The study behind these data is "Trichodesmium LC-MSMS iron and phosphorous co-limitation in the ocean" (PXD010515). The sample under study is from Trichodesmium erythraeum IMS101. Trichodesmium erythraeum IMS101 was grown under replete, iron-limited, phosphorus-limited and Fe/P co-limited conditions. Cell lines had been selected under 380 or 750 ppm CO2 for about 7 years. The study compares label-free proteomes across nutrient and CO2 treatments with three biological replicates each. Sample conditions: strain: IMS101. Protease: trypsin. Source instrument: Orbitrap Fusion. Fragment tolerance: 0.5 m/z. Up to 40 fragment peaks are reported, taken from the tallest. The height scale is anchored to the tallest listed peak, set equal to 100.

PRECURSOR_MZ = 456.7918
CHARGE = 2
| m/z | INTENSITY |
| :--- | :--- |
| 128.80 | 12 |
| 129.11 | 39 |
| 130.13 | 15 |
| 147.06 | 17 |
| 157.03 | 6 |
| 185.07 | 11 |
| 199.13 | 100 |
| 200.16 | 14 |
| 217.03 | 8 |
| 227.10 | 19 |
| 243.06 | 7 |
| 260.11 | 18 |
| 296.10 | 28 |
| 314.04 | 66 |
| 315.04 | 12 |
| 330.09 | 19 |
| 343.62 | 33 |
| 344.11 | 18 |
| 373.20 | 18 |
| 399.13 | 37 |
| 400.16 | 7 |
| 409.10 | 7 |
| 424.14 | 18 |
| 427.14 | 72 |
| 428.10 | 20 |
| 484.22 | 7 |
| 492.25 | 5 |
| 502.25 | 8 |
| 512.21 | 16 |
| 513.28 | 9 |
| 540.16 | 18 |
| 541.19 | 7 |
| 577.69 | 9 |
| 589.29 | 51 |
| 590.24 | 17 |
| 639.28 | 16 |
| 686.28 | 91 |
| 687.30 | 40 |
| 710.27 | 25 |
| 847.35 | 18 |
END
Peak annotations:
m/z 147.06: y1 +K
m/z 260.11: y2 +L
m/z 373.20: y3 +I
m/z 502.25: y4 +E
m/z 589.29: y5 +S
m/z 686.28: y6 +P
m/z 343.62: y6++
m/z 227.10: b2 +LL
m/z 540.16: b5 +PSE
m/z 129.11: y1-H2O
m/z 243.06: y2-NH3
m/z 484.22: y4-H2O
m/z 199.13: a2
m/z 296.10: a3
m/z 512.21: a5
m/z 541.19: b5 M+1
m/z 590.24: y5 M+1
m/z 687.30: y6 M+1
Match: LLPSEILK - high, 99%
Modified residues: none; Elemental formula: C43H77N9O12; Monoisotopic mass: 911.5692 Da; Mass error: -0.1 ppm; Protein: UDP-N-acetylglucosamine 1-carboxyvinyltransferase (murA, Q10ZM1); Position in protein: 317-324; Residues whose order the peaks leave open: none